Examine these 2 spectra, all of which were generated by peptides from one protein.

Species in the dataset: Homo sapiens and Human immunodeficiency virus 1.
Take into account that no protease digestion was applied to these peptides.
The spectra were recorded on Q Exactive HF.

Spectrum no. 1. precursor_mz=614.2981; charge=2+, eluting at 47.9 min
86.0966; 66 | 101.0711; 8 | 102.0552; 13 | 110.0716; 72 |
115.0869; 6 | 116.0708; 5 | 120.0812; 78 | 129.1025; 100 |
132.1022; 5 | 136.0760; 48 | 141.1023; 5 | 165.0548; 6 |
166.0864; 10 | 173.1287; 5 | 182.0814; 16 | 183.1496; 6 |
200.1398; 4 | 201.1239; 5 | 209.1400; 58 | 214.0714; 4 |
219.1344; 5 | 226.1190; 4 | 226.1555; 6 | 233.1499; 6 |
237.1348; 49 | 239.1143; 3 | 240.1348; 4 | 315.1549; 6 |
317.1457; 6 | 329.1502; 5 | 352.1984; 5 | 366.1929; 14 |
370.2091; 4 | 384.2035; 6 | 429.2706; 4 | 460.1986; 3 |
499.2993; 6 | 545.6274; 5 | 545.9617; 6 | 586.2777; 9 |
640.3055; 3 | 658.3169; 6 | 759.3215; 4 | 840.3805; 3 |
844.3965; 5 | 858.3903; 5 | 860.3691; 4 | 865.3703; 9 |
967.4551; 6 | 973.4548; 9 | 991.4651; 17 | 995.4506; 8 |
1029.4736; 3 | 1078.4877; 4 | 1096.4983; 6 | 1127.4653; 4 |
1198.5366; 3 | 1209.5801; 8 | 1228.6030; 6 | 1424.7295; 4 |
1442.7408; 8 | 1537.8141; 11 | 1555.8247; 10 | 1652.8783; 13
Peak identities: 132.1022 [y1+], 233.1499 [y2+], 370.2091 [y3+], 658.3169 [y7+], 844.3965 [y8+], 991.4651 [y9+], 237.1348 [b2+], 384.2035 [b3+], 858.3903 [b8+], 995.4506 [b9+], 1096.4983 [b10+], 352.1984 [y3-H2O+], 640.3055 [y7-H2O+], 973.4548 [y9-H2O+], 366.1929 [b3-H2O+], 840.3805 [b8-H2O+], 1078.4877 [b10-H2O+], 209.1400 [a2+], 967.4551 [a9+], 239.1143 [internal-HT], 86.0966 [Imm-L/I], 110.0716 [Imm-H], 120.0812 [Imm-F]
Match: HVFWGSGSHTL
Match confidence: 0.99

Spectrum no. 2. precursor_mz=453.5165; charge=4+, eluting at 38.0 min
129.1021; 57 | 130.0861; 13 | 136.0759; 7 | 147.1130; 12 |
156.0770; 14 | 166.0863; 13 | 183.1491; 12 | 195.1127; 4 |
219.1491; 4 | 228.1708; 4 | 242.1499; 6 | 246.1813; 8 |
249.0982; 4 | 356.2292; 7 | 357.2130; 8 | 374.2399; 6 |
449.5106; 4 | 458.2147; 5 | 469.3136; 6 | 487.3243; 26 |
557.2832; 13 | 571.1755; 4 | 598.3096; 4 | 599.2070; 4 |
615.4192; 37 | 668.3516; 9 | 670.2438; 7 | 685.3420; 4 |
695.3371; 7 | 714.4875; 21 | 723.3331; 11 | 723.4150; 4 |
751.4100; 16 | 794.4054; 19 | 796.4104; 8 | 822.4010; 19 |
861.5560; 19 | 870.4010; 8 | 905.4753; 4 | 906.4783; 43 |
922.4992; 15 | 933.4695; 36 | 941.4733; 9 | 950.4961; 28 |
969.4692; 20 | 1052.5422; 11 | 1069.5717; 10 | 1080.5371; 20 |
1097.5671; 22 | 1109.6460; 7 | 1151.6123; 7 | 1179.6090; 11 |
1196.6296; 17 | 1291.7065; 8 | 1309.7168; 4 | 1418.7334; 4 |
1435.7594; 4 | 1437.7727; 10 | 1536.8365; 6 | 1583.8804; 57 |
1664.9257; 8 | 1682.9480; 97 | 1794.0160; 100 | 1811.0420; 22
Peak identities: 147.1130 [y1+], 246.1813 [y2+], 374.2399 [y3+], 487.3243 [y4+], 615.4192 [y5+], 714.4875 [y6+], 861.5560 [y7+], 1583.8804 [y12+], 1682.9480 [y13+], 228.1708 [b2+], 950.4961 [b7+], 1097.5671 [b8+], 1196.6296 [b9+], 1664.9257 [b13+], 129.1021 [y1-H2O+], 130.0861 [y1-NH3+], 356.2292 [y3-H2O+], 357.2130 [y3-NH3+], 469.3136 [y4-H2O+], 1109.6460 [y9-NH3+], 668.3516 [b5-NH3+], 796.4104 [b6-NH3+], 933.4695 [b7-NH3+], 1080.5371 [b8-NH3+], 1179.6090 [b9-NH3+], 922.4992 [a7+], 1069.5717 [a8+], 1811.0420 [precursor+], 242.1499 [internal-IQ], 458.2147 [internal-WRD], 557.2832 [internal-VWRD]
Match: KVWRDQHFVKIQVK
Match confidence: 0.99

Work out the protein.
Transferrin receptor protein 1 (TFRC, P02786, Homo sapiens).

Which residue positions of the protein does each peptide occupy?
KVWRDQHFVKIQVK (180-193), HVFWGSGSHTL (699-709).

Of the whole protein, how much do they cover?
They account for 25 of the protein's 760 residues (3%).